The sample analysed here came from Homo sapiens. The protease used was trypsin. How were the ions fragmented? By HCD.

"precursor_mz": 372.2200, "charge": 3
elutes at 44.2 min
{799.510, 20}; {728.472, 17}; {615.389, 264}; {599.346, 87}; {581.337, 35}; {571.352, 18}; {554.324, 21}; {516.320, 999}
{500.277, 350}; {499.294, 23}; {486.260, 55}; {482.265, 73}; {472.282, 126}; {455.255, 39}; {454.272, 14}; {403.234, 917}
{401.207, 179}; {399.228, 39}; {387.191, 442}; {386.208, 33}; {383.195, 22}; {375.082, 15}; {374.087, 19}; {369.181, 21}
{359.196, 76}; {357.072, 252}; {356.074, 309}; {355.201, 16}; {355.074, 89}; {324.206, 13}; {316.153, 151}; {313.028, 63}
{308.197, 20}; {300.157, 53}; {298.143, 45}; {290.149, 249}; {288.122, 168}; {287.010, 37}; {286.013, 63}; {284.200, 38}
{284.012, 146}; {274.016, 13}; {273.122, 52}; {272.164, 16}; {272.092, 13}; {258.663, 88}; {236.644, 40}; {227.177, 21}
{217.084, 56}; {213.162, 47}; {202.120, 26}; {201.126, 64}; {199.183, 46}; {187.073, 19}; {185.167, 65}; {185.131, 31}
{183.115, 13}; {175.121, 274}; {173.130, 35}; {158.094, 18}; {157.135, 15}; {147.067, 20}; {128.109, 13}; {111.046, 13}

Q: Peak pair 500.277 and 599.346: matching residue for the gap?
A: They sit 99.069 apart, and that matches valine (V) (residue mass 99.068).

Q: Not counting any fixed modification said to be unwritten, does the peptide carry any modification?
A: No modifications to list.

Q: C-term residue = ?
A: Arginine (R).

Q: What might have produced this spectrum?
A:
1. VTDAIVLLDR [90%]

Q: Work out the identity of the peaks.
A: 175.121 y1; 290.149 y2; 403.234 y3; 202.120 y3++; 516.320 y4; 258.663 y4++; 615.389 y5; 308.197 y5++; 728.472 y6; 799.510 y7; 201.126 b2; 316.153 b3; 387.191 b4; 500.277 b5; 599.346 b6; 158.094 y1-NH3; 273.122 y2-NH3; 386.208 y3-NH3; 499.294 y4-NH3; 183.115 b2-H2O; 298.143 b3-H2O; 369.181 b4-H2O; 482.265 b5-H2O; 581.337 b6-H2O; 173.130 a2; 359.196 a4; 472.282 a5; 571.352 a6; 157.135 internal AI-CO; 185.131 internal AI; 185.167 internal IV-CO; 187.073 internal DA; 199.183 internal LL-CO; 213.162 internal IV; 217.084 internal TD; 227.177 internal LL; 284.200 internal AIV; 288.122 internal TDA; 300.157 internal DAI; 399.228 internal DAIV; 401.207 internal TDAI

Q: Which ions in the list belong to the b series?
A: b2, b3, b4, b5 and b6.

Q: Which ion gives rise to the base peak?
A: The ion at m/z 516.320 is y4, corresponding to the last 4 residues (LLDR), charge 1+.